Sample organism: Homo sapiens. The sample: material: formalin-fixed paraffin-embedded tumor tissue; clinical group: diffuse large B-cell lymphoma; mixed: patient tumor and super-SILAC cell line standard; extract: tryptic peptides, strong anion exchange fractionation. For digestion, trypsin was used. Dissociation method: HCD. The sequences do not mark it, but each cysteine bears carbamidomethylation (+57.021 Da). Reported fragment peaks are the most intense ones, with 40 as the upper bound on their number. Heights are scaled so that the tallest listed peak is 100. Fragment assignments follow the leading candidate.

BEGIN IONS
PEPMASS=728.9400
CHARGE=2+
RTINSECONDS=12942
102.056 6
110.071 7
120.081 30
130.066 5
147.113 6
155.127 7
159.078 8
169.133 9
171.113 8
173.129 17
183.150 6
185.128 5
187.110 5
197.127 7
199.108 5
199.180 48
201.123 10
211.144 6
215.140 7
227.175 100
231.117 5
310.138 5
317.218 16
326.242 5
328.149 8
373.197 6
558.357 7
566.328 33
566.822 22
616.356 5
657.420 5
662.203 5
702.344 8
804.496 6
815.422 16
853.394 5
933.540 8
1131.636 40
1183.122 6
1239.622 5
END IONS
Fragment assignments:
mz,ion
120.08,imm. F
147.11,y1
169.13,int. VP-CO
171.11,int. IG
185.13,int. AI
187.11,y2-NH3
197.13,int. VP
199.11,int. PT
199.18,a2
227.18,b2
310.14,int. PTQ(+0.98)-H2O
317.22,y3
326.24,b3
328.15,int. PTQ(+0.98)
558.36,y6
566.33,y11(2+)
657.42,y7
804.50,y8
933.54,y9
1131.64,y11
Best candidate: LLVPTQ(+0.98)FVGAIIGK, probability 0.60 or ILVPTQ(+0.98)FVGAIIGK, probability 0.35